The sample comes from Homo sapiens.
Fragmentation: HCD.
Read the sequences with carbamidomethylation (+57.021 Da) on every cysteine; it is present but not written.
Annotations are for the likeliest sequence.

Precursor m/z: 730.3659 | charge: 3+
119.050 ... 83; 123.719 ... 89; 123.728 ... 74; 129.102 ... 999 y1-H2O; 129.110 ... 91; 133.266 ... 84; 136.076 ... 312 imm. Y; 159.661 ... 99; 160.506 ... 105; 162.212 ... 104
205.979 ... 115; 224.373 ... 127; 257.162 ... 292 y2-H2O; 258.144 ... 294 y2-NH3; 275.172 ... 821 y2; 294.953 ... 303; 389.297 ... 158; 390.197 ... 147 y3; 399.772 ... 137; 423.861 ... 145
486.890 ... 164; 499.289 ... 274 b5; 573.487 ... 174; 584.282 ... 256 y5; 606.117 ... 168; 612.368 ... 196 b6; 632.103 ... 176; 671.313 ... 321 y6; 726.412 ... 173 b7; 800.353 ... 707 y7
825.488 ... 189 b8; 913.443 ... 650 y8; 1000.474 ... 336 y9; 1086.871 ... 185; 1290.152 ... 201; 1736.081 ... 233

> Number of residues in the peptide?
Residue count: 20.

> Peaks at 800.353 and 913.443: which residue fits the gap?
That is a gap of 113.090, so it matches leucine or isoleucine (L/I) (residue mass 113.084).

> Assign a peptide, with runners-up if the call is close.
KAEGLINVSNYSLESGHDQK (confidence 99%)

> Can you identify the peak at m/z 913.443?
The peak at m/z 913.443 is assigned to y8, which represents the last 8 residues (LESGHDQK), charge 1+.

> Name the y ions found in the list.
y2, y3, y5, y6, y7, y8 and y9.

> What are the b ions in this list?
b5, b6, b7 and b8.